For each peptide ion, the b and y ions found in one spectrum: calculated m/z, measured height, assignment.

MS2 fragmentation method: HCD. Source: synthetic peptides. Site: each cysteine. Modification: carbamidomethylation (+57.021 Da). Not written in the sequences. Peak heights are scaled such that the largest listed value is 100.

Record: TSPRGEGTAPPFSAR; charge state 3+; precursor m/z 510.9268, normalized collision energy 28
189.087 5 b2
289.158 8 y5++
333.188 1 y3
337.685 100 y6++
373.203 1 y7++
393.691 2 b8++
429.209 4 b9++
477.736 2 b10++
480.257 4 y4
577.309 40 y5
628.305 1 b6
671.847 21 y13++
674.362 31 y6
685.326 2 b7
715.363 1 y14++
745.399 2 y7
786.374 6 b8
857.411 32 b9

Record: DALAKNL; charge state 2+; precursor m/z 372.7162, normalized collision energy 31
132.102 23 y1
187.071 97 b2
246.145 49 y2
300.155 17 b3
371.193 6 b4
374.240 66 y3
445.277 100 y4
499.287 6 b5
558.361 20 y5
613.330 9 b6

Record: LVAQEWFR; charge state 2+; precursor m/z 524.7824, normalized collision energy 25
175.119 3 y1
213.160 42 b2
284.197 6 b3
322.187 4 y2
383.188 2 y5++
412.255 2 b4
418.706 9 y6++
468.240 3 y7++
508.267 8 y3
541.298 1 b5
637.309 15 y4
765.368 16 y5
836.405 100 y6
935.473 8 y7

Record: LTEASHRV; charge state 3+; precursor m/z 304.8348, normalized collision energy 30
206.127 16 y3++
215.139 3 b2
249.643 19 y4++
274.187 18 y2
285.161 13 y5++
349.683 3 y6++
400.206 6 y7++
411.246 25 y3
498.278 52 y4
569.315 100 y5
698.358 13 y6

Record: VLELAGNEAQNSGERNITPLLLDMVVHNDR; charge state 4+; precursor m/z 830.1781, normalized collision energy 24
175.119 5 y1
213.160 36 b2
342.202 41 b3
404.189 3 y3
435.716 3 y7++
455.286 14 b4
526.324 17 b5
541.248 8 y4
549.772 2 y9++
583.345 3 b6
640.316 7 y5
697.388 2 b7
698.037 2 y18+++
711.382 12 y12++
727.048 2 y19+++
739.385 3 y6
761.906 7 y13++
765.062 5 y20+++
807.748 8 y21+++
826.430 22 b8
831.427 20 y22+++
870.425 5 y7
874.442 15 y23+++
897.468 2 b9
898.450 3 b17++
912.456 17 y24+++
931.463 100 y25+++
955.142 73 y26+++
985.452 7 y8
992.837 41 y27+++
1035.851 44 y28+++
1073.546 3 y29+++
1098.536 5 y9
1139.569 2 b11
1211.620 3 y10
1421.757 5 y12
1522.805 2 y13

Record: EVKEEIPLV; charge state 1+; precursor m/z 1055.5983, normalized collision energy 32
229.118 4 b2
328.223 32 y3
357.213 11 b3
441.307 11 y4
486.256 35 b4
615.298 100 b5
728.383 86 b6
825.435 12 b7
827.487 7 y7
938.519 9 b8

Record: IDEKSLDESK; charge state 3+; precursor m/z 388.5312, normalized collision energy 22
147.113 2 y1
229.118 5 b2
234.145 8 y2
363.187 3 y3
403.716 6 y7++
468.238 18 y8++
478.214 4 y4
525.751 100 y9++
573.288 2 b5
591.298 2 y5
678.330 6 y6
806.425 2 y7

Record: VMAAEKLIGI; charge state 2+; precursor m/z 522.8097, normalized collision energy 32
132.102 19 y1
189.123 42 y2
231.116 100 b2
302.153 26 b3
302.207 4 y3
372.237 3 y7++
373.190 6 b4
415.292 4 y4
473.276 3 y9++
502.233 8 b5
543.386 26 y5
630.328 6 b6
672.429 25 y6
743.466 54 y7
814.503 94 y8
856.496 12 b8
913.518 4 b9
945.544 17 y9

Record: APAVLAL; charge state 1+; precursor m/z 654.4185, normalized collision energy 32
169.097 46 b2
203.139 7 y2
240.134 78 b3
316.223 4 y3
339.203 100 b4
452.287 70 b5
523.324 28 b6
583.381 4 y6

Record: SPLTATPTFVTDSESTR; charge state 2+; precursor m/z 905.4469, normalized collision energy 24
185.092 6 b2
298.176 10 b3
363.199 3 y3
399.224 15 b4
470.261 16 b5
571.309 34 b6
579.273 7 y5
620.296 5 y11++
670.820 5 y12++
694.300 2 y6
756.862 2 y14++
795.348 8 y7
813.404 1 y15++
861.931 3 y16++
894.416 6 y8
916.477 1 b9
1015.546 2 b10
1041.485 4 y9
1142.532 4 y10
1231.620 1 b12
1239.585 100 y11
1340.633 33 y12
1411.670 18 y13
1512.718 12 y14
1625.802 3 y15

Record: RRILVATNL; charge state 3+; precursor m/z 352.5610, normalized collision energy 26
132.102 14 y1
270.192 5 b4++
319.727 23 b5++
355.245 66 b6++
405.769 35 b7++
462.791 100 b8++
709.483 2 b6

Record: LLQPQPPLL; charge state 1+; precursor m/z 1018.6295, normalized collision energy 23
355.234 7 b3
439.292 100 y4
452.287 2 b4
580.345 13 b5
664.403 87 y6
677.398 6 b6
774.451 3 b7
792.461 13 y7
887.535 12 b8